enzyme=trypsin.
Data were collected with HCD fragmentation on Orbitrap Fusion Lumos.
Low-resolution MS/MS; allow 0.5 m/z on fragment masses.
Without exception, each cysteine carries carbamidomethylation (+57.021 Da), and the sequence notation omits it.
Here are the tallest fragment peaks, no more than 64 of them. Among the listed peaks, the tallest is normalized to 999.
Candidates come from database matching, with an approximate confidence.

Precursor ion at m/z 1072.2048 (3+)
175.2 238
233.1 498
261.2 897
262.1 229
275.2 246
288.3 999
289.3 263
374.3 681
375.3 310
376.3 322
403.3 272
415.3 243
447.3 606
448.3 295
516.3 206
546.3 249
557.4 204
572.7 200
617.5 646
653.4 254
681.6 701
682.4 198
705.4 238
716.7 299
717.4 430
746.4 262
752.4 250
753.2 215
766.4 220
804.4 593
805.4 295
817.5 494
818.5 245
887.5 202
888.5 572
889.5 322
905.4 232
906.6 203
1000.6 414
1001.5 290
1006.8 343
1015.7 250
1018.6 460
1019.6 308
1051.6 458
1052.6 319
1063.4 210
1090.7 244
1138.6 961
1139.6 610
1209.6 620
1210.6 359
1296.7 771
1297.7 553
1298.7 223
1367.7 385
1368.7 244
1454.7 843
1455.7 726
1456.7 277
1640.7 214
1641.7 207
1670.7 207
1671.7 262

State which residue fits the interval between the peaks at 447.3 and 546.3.
The spacing of 99.0 matches valine (V), whose residue mass is 99.1.

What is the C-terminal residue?
Lysine (K).

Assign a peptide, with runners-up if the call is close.
YGVQEQVTISGAAGAAASVSASASYAAEAVATGAK (prob. 0.99)

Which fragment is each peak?
275.2 = y3, 376.3 = y4, 447.3 = y5, 546.3 = y6, 617.5 = y7, 681.6 = b14 2+, 705.4 = b6, 746.4 = y8, 752.4 = b16 2+, 804.4 = b7, 805.4 = b7 isotope, 817.5 = y9, 818.5 = y9 isotope, 887.5 = b8-H2O, 888.5 = y10, 889.5 = y10 isotope, 905.4 = b8, 1000.6 = b9-H2O, 1018.6 = b9, 1019.6 = b9 isotope, 1051.6 = y11, 1052.6 = y11 isotope, 1138.6 = y12, 1139.6 = y12 isotope, 1209.6 = y13, 1210.6 = y13 isotope, 1296.7 = y14, 1297.7 = y14 isotope, 1367.7 = y15, 1368.7 = y15 isotope, 1454.7 = y16, 1455.7 = y16 isotope, 1640.7 = y18, 1641.7 = y18 isotope

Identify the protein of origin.
Titin (TTN, Q8WZ42), residues 380 to 414.

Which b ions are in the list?
b6, b7, b8, b9, b14 and b16.

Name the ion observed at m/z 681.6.
Identity of m/z 681.6: b14 2+ - the first 14 residues (YGVQEQVTISGAAG), charge 2+.

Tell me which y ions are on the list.
y3, y4, y5, y6, y7, y8, y9, y10, y11, y12, y13, y14, y15, y16 and y18.